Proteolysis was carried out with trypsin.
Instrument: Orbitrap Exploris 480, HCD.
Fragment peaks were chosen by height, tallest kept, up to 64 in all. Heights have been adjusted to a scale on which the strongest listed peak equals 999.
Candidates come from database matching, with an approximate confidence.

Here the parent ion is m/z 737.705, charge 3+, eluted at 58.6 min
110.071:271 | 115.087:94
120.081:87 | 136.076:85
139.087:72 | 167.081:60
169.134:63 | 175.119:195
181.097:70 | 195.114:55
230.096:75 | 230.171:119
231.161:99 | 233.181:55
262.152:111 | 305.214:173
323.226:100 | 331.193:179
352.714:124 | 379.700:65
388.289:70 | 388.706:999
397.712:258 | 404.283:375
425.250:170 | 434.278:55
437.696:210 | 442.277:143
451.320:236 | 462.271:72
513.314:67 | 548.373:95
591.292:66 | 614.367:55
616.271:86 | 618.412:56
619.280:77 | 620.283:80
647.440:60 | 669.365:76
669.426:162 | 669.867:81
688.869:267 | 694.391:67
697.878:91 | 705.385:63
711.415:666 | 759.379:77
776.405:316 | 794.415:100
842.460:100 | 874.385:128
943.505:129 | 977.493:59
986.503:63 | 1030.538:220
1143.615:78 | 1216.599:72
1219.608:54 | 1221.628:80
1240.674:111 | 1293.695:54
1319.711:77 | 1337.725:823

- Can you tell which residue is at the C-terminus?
  The residue is arginine (R).

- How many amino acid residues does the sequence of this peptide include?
  17 amino acid residues.

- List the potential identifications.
  [TMTpro]-RMS[Phospho]DPPLSTMPTAPGLR
Chance of being right: 0.99

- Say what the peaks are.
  [(175.119, "y1"), (195.114, "internal PP"), (231.161, "b1^2+"), (305.214, "cleaved tag"), (331.193, "b3-98^2+"), (388.706, "b4-98^2+"), (425.250, "y4-17"), (437.696, "b4^2+"), (442.277, "y4"), (513.314, "y5"), (591.292, "b7^2+"), (614.367, "y6"), (669.365, "y13^2+"), (669.867, "y13^2+ iso1"), (694.391, "y7-17"), (711.415, "y7"), (776.405, "b4-98"), (842.460, "y8"), (874.385, "b4"), (943.505, "y9"), (1030.538, "y10"), (1143.615, "y11"), (1240.674, "y12"), (1319.711, "y13-18"), (1337.725, "y13")]

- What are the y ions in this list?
  y1, y4, y5, y6, y7, y8, y9, y10, y11, y12 and y13.

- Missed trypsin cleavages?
  The peptide has 1, after R1.